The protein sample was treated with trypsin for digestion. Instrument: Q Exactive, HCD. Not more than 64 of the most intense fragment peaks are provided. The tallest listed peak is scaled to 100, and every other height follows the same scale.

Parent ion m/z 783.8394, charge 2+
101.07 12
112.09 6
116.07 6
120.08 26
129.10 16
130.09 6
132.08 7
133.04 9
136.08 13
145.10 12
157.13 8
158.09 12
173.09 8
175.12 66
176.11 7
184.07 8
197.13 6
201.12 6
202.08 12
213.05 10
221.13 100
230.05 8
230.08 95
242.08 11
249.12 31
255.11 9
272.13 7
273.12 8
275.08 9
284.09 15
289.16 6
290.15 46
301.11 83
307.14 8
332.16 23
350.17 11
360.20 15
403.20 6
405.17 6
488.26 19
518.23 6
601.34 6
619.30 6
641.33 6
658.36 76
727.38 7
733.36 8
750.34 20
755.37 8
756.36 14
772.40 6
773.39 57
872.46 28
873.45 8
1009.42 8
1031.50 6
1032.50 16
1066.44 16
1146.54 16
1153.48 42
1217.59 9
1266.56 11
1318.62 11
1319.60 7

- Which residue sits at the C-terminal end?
  Arginine [R].

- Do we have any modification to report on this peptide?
  The answer is no.

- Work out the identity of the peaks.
  y(1)+	175.12
y(2)+	290.15
y(3)+	405.17
y(5)+	619.30
y(6)+	750.34
y(9)+	1009.42
y(10)+	1066.44
y(11)+	1153.48
y(12)+	1266.56
b(2)+	230.08
b(3)+	301.11
y(1)-NH3+	158.09
y(2)-H2O+	272.13
y(13)-H2O+	1319.60
b(2)-NH3+	213.05
b(3)-NH3+	284.09
a(2)+	202.08
a(3)+	273.12
internal-IS	201.12
immonium R-NH3	112.09

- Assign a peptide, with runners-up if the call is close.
  NDAISGGSDMTLDDR (very strong, 99%)
Apparently also in the isolation window: TFTANC(cam)VNGIQANR (2+, m/z 783.38): b(2)+ 249.12, y(2)+ 289.16, b(3)+ 350.17, y(3)+ 360.20, y(4)+ 488.26, y(5)+ 601.34, y(6)+ 658.36, y(7)+ 772.40, y(9)+ 1031.50